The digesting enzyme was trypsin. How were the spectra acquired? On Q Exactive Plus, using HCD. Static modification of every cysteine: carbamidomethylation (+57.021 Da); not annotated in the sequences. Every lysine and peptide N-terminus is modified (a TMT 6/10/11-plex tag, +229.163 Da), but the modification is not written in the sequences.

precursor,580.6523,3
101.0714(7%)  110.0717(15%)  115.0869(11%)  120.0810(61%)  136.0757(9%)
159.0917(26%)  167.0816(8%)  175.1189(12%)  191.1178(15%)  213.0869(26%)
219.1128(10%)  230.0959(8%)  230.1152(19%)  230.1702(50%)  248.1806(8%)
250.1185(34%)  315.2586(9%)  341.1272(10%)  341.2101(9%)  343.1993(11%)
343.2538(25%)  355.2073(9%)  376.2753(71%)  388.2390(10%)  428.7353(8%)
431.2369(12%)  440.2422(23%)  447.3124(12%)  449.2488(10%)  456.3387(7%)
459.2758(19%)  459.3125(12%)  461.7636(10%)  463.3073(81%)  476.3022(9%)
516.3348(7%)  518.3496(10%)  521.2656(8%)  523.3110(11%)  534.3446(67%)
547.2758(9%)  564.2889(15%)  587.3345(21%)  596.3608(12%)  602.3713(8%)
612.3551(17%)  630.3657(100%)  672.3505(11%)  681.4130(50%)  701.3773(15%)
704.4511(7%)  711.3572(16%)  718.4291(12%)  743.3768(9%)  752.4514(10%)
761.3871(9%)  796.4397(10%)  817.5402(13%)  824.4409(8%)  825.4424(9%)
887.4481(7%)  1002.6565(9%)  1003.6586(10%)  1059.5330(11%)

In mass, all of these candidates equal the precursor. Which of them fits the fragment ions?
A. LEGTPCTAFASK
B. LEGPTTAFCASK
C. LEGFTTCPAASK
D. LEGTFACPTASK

(A)
b and y ions that find a matching peak: 10 for A, 4 for B, 4 for C and 5 for D.

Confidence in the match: near certain, 99%
Annotated peaks: 630.37 (b4+) | 463.31 (y2+) | 376.28 (y1+) | 534.34 (y3+) | 120.08 (F immonium) | 681.41 (y4+) | 230.17 (whole tag) | 343.25 (b1+) | 612.36 (b4-H2O+) | 191.12 (internal-AF-CO) | 1059.53 (b8+) | 752.45 (y5+) | 219.11 (internal-AF) | 315.26 (a1+) | 341.21 (y4++) | 547.28 (y8-NH3++) | 602.37 (a4+) | 516.33 (y3-H2O+) | 887.45 (b6+)
Probably mixed in: GTAQNPDIFFQNR (3+, m/z 579.64): 175.12 (y1+) | 388.24 (b2+) | 459.28 (b3+) | 564.29 (y4+) | 587.33 (b4+) | 701.38 (b5+) | 711.36 (y5+) | 824.44 (y6+)